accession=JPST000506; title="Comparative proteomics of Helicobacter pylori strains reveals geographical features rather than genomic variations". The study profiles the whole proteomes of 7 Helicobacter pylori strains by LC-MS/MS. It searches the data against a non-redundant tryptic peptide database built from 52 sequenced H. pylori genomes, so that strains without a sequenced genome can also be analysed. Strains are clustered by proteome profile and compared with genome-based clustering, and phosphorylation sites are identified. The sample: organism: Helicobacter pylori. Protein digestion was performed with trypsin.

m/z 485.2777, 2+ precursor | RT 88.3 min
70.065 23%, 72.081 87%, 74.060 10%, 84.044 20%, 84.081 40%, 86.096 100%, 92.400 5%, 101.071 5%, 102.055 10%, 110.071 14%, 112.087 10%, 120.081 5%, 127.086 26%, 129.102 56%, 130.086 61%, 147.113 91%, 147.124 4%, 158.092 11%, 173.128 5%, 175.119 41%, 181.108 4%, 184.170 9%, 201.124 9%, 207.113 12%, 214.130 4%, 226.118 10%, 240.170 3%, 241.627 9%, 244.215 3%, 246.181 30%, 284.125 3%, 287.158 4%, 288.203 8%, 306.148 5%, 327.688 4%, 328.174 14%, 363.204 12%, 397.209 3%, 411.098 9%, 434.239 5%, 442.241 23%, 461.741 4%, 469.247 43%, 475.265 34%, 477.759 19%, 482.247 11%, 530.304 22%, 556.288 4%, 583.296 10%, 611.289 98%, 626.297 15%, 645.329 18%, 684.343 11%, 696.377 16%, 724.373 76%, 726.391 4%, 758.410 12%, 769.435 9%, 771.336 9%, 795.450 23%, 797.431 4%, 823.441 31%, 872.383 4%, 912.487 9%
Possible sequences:
  [+57.0215]-RNPGELVK | 0.75
  something else | 0.25
Precursor neutral mass: 968.541 Da
Fragment matches: 70.065 P immonium | 72.081 V immonium | 84.044 E-H2O immonium | 84.081 K-NH3 immonium | 86.096 L/I immonium | 102.055 E immonium | 112.087 R-NH3 immonium | 129.102 y1-H2O | 130.086 y1-NH3 | 147.113 y1 | 214.130 b1 | 241.627 b4²⁺ | 246.181 y2 | 284.125 int PGE | 306.148 b5²⁺ | 328.174 b2 | 397.209 int PGEL | 482.247 b4 | 583.296 a5 | 611.289 b5 | 696.377 a6 | 724.373 b6 | 795.450 a7 | 823.441 b7